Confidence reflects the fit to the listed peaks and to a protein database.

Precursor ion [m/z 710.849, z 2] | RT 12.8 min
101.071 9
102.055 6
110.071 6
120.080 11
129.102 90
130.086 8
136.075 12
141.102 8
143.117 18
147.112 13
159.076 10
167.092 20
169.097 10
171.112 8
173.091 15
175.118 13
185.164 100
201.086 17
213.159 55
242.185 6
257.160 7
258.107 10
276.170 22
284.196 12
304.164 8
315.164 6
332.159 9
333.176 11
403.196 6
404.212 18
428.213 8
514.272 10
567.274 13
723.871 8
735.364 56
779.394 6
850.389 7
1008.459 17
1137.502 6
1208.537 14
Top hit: LVAEGTDPAYAE(cam)K
Conf.: good
Share of listed intensity explained: 81%; Neutral mass: 1419.683 Da; Stretches of unproven order: L1-V2, G5-T6, P8-A9
Peak annotations: 147.11 -> y1; 333.18 -> y2; 404.21 -> y3; 567.27 -> y4; 735.36 -> y6; 850.39 -> y7; 1008.46 -> y9; 1137.50 -> y10; 1208.54 -> y11; 213.16 -> b2; 284.20 -> b3; 129.10 -> y1-H2O; 130.09 -> y1-NH3; 315.16 -> y2-H2O; 185.16 -> a2; 141.10 -> PA-CO internal; 143.12 -> VA-CO internal; 159.08 -> GT internal; 169.10 -> PA internal; 171.11 -> VA internal; 173.09 -> AE-CO internal; 201.09 -> AE internal; 258.11 -> AE(cam) internal; 332.16 -> PAY internal; 403.20 -> PAYA internal; 102.06 -> Imm-E; 136.08 -> Imm-Y

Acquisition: Proteins were proteolysed with trypsin. Mass spectrometer Q Exactive HF, fragmentation HCD.